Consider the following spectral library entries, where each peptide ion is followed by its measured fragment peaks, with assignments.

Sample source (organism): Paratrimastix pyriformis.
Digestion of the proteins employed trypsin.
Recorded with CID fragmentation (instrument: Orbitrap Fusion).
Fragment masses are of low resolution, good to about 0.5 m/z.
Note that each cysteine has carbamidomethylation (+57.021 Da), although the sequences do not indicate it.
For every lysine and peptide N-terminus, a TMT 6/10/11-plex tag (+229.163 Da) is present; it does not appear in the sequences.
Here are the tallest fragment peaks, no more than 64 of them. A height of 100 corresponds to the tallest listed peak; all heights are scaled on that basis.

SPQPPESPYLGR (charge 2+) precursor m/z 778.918
230.3 14
289.2 9 a1
317.3 32 b1
352.3 3
382.2 3
508.2 29 y4
509.1 4 y4 isotope
514.4 15 a3
516.3 3
542.4 59 b3
545.2 3
588.3 4
605.2 9 y5
620.7 6
639.5 8 b4
674.6 4
682.8 7
692.2 47 y6
693.5 3
704.4 5
721.4 3
728.6 5
733.8 3
736.6 3 b5
745.5 4
746.7 12
747.5 7
751.6 4
752.3 3
757.6 8
758.4 4
760.2 4
761.7 3
763.8 17
767.0 3
770.0 56 p-18^2+
771.2 3
837.5 5 a6
865.6 27 b6
866.5 3 b6 isotope
918.5 12 y8
924.4 3
934.5 5 b7-18
952.7 19 b7
979.4 4
997.3 7
998.5 4
1015.5 89 y9
1016.5 6 y9 isotope
1143.7 4 y10
1212.7 5 b9
1224.0 3
1240.7 100 y11
1241.5 9 y11 isotope
1242.3 4
1325.7 5 b10
1327.8 19
1363.6 4
1382.7 7 b11
1384.5 3
1399.8 17
1400.9 5
1401.7 3
1402.6 5
Estimated probability: 0.99

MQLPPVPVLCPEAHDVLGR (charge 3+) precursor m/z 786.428
310.3 7
350.5 16 b4^2+
376.3 4
379.3 4
398.7 5
442.2 4
444.3 7 y4
448.4 8 b6^2+
449.2 4
470.2 7
489.3 11 b2
490.4 4 b2 isotope
497.3 44 y9^2+
546.4 7
547.0 6
559.4 5 y5
568.4 3 y10-18^2+
569.0 6
577.1 12 y10^2+
577.8 14
602.5 78 b3
604.4 4
633.9 18 y11^2+
696.3 9 y6
697.2 5 y6 isotope
699.3 3 b4
730.7 4
732.2 100 y13^2+
754.8 6
763.4 5
767.3 12 y7
768.2 3 y7 isotope
770.9 5
775.5 28
777.4 6
867.4 4
868.5 4
879.0 17 y16^2+
894.2 5
895.6 100 b6
896.6 55
897.8 8
914.6 4
957.8 8 b15^2+
958.4 4
993.5 65 y9
994.6 42 y9 isotope
995.9 3
1007.4 4 b16^2+
1063.9 11 b17^2+
1091.7 14 b8
1092.8 11 b8 isotope
1100.8 4
1153.6 28 y10
1154.6 25 y10 isotope
1204.9 10 b9
1205.8 7 b9 isotope
1266.7 10 y11
1267.7 12
1364.8 7 b10
1365.9 10 y12
1366.8 4 y12 isotope
1462.8 10 y13
1464.0 19
Estimated probability: 0.99

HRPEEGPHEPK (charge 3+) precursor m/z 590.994
230.3 7
273.8 3
367.4 6 b1
370.3 8 y4^2+
375.2 7 b4^2+
376.2 10 y1
418.9 5 y5^2+
421.1 5
426.0 5
429.7 4
439.9 21 b5^2+
447.5 15 y6^2+
468.4 8 b6^2+
472.5 9
473.4 100 y2
474.4 16 y2 isotope
477.2 3
481.3 3
495.1 4
502.7 8
511.8 6 y7^2+
516.6 10 b7^2+
523.4 6 b2
524.4 3
533.9 6
554.9 9
558.9 7
563.2 9
570.3 4
571.1 47
572.8 22
576.5 18 y8^2+ or b8-18^2+
577.4 5
579.0 4
579.8 5
585.2 56
586.1 4
602.1 4
619.8 3
625.1 9 y9^2+
628.1 13
635.8 17
640.9 4
641.6 4
649.8 81 b9^2+
650.5 18
702.8 6 y10^2+
707.3 4
739.5 4 y4
750.2 4
771.4 6
772.2 4
798.5 5
800.3 9
807.0 38
807.9 20
808.7 50
809.6 19
836.6 3 y5
878.4 18 b5
879.8 4
893.5 9 y6
935.4 3 b6
1298.8 6 b9
Estimated probability: 0.99